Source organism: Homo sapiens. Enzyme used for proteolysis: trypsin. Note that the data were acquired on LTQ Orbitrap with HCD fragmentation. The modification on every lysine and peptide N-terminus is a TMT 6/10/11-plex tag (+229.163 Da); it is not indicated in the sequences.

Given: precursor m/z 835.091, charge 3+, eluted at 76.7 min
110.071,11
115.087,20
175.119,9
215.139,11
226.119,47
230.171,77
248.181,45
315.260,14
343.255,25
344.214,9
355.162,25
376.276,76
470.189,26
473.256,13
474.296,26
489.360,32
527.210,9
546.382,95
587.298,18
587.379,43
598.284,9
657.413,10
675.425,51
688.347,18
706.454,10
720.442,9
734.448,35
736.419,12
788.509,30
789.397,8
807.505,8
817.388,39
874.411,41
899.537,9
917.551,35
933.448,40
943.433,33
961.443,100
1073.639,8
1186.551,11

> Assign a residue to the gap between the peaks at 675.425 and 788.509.
A residue mass of 113.084, that of leucine or isoleucine (L/I), matches the observed gap of 113.084.

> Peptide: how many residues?
19 residues long.

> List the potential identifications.
NENTEGSPQEDGVELEGLK
Confidence: 99%
Alternatives: none in contention

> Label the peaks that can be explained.
226.119: internal PQ
230.171: intact tag
344.214: b1
355.162: internal PQE
376.276: y1
470.189: internal PQED
473.256: b2
489.360: y2
527.210: internal PQEDG
546.382: y3
587.298: b3
657.413: y4-H2O
675.425: y4
688.347: b4
788.509: y5
789.397: a5
817.388: b5
874.411: b6
899.537: y6-H2O
917.551: y6
933.448: a7
943.433: b7-H2O
961.443: b7
1073.639: y8
1186.551: b9

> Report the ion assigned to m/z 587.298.
m/z 587.298, ion b3, the first 3 residues (NEN), charge 1+.

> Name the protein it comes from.
DNA topoisomerase 2-alpha (TOP2A, P11388), residues 1241 to 1259.

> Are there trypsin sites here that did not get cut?
Zero missed sites.